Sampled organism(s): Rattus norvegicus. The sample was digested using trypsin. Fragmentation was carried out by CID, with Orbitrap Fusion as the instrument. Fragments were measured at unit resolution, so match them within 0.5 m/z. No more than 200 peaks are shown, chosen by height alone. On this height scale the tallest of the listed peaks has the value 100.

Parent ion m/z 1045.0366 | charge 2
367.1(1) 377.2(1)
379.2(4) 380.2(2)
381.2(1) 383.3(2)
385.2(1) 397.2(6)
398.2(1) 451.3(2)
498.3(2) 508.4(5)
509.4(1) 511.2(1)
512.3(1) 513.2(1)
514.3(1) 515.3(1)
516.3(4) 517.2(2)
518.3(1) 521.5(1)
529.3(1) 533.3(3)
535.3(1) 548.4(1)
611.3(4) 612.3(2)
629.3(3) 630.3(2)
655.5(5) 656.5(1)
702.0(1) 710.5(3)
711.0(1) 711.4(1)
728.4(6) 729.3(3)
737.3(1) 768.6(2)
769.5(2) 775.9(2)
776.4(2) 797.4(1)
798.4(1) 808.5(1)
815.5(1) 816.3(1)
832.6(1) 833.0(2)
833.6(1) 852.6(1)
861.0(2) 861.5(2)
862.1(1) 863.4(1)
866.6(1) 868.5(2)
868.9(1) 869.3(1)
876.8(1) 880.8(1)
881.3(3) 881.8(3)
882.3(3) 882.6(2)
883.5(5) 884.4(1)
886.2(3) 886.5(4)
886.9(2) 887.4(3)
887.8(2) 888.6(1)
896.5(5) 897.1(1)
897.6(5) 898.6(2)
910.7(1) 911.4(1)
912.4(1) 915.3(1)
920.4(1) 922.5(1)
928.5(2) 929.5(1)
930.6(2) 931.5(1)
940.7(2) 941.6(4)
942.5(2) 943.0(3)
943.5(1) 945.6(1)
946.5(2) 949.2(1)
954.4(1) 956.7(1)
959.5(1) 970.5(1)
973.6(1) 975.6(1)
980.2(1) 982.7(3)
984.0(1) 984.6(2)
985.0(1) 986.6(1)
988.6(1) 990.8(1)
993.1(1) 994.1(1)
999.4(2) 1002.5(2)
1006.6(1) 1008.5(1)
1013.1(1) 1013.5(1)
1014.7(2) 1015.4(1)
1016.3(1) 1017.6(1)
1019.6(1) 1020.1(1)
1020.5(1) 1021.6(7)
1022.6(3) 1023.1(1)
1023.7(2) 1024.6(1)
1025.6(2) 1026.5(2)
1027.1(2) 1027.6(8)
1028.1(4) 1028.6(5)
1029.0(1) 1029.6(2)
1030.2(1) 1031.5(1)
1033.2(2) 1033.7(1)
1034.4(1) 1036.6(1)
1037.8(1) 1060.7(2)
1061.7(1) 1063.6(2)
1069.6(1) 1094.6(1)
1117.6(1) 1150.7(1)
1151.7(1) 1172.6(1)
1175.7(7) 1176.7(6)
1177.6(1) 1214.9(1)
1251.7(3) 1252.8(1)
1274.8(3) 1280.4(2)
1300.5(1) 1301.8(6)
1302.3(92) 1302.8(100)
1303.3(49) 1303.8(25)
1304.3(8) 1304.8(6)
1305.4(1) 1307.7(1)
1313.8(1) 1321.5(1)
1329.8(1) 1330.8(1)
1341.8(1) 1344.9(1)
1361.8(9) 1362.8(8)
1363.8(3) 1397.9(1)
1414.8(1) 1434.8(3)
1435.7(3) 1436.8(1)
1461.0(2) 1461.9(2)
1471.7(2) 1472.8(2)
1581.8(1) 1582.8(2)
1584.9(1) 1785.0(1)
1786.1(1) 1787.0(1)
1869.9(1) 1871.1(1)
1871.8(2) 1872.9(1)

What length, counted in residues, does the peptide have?
Peptide length = 16 residues.

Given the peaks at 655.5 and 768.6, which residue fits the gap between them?
The residue mass of leucine or isoleucine (L/I) is 113.1, which matches the gap of 113.1.

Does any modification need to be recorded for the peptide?
Yes. Modification list: acetylation on the N-terminus and an iTRAQ 8-plex tag on K16.

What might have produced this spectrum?
* [+42.0106]-AEGDTLVSVDYEIFGK[+304.2054] 0.99

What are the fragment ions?
b4-H2O (397.2) | b4-H2O isotope (398.2) | b5-H2O (498.3) | y2 (508.4) | y2 isotope (509.4) | b5 (516.3) | b5 isotope (517.2) | b6-H2O (611.3) | b6-H2O isotope (612.3) | b6 (629.3) | y3 (655.5) | y3 isotope (656.5) | b7-H2O (710.5) | b7 (728.4) | b7 isotope (729.3) | y4 (768.6) | b9-H2O (896.5) | y5 (897.6) | y5 isotope (898.6) | y7 (1175.7) | y7 isotope (1176.7) | y8 (1274.8) | y9 (1361.8) | y9 isotope (1362.8) | b13 (1434.8)